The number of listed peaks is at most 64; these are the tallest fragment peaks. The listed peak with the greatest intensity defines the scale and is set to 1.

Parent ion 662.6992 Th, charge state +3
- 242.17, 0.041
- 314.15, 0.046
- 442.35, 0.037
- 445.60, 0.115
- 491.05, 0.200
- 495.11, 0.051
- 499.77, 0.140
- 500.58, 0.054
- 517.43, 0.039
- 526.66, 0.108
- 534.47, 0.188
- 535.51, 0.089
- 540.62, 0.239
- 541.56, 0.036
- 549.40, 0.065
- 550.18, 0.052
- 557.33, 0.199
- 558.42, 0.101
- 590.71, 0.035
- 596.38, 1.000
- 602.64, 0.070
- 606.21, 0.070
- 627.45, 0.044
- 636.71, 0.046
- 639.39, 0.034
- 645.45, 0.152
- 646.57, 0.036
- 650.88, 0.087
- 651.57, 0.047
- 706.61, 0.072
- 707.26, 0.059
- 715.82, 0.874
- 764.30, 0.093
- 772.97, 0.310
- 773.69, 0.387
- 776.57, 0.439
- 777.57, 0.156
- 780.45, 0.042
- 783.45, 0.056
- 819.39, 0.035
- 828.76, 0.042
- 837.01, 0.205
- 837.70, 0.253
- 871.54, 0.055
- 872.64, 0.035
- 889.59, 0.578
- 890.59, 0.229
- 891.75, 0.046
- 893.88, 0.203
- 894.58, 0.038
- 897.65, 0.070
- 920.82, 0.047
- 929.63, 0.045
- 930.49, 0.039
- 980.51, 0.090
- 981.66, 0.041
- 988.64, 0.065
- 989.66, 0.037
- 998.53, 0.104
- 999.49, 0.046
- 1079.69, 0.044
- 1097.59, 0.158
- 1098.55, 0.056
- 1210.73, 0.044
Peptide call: AEIKDPENTVILETTKGK
Probability correct: 0.99
Also possible: none close
Molecular formula: C86H148N22O31 | Precursor error: +3.9 ppm | Intensity explained: 71% | Bond coverage: 9 of 17 | Observed mass: 1985.076 Da
Identified fragments: 314.15 b3; 442.35 b4; 491.05 b9-H2O^2+; 499.77 b9^2+; 517.43 y5-NH3; 534.47 y5; 535.51 y5 iso1; 540.62 b10-H2O^2+ or b10-NH3^2+; 549.40 b10^2+; 557.33 b5; 596.38 y16^3+; 645.45 y6-H2O; 646.57 y6-H2O iso1; 715.82 y13^2+; 772.97 y14^2+; 776.57 y7; 783.45 b7; 837.01 y15^2+; 871.54 y8-H2O; 889.59 y8; 890.59 y8 iso1; 893.88 y16^2+; 980.51 b9-H2O; 981.66 b9-H2O iso1; 988.64 y9; 989.66 y9 iso1; 998.53 b9; 999.49 b9 iso1; 1097.59 b10; 1098.55 b10 iso1; 1210.73 b11

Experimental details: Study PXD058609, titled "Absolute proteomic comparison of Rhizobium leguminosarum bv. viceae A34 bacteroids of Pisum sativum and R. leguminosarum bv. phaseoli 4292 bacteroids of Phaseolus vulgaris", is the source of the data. Sample conditions: material: root nodule bacteroids. Proteolysis: trypsin. Tandem mass spectra were obtained on LTQ Orbitrap by means of CID fragmentation. Fragments were measured at unit resolution, so match them within 0.5 m/z.